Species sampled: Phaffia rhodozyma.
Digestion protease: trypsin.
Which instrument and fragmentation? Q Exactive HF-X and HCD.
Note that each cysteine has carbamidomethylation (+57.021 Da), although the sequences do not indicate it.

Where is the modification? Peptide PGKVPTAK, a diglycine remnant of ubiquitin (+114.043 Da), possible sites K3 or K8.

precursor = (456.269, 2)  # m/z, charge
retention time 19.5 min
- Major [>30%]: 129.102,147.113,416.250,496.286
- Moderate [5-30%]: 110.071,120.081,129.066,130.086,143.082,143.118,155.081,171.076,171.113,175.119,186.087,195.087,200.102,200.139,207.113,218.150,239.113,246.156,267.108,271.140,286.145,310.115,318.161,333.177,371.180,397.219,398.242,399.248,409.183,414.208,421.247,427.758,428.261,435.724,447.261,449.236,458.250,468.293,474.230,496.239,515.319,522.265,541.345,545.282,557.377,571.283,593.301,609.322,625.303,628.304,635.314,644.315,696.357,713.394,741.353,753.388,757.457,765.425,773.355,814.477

The modification is located at K3, i.e. PGK[GG]VPTAK. K3, not K8, is consistent with y1 at 147.113, y4 at 416.250 and b4 at 496.286.

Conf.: 0.99
Peaks accounted for:
| m/z | ion |
|---|---|
| 129.102 | y1-H2O |
| 416.250 | y4 |
| 147.113 | y1 |
| 496.286 | b4 |
| 130.086 | y1-NH3 |
| 814.477 | y7 |
| 218.150 | y2 |
| 397.219 | b3 |
| 155.081 | b2 |
| 200.139 | y2-H2O |
| 515.319 | y5 |
| 468.293 | a4 |
| 447.261 | p-H2O^2+ |
| 757.457 | y6 |
| 398.242 | y4-H2O |
| 765.425 | b7 |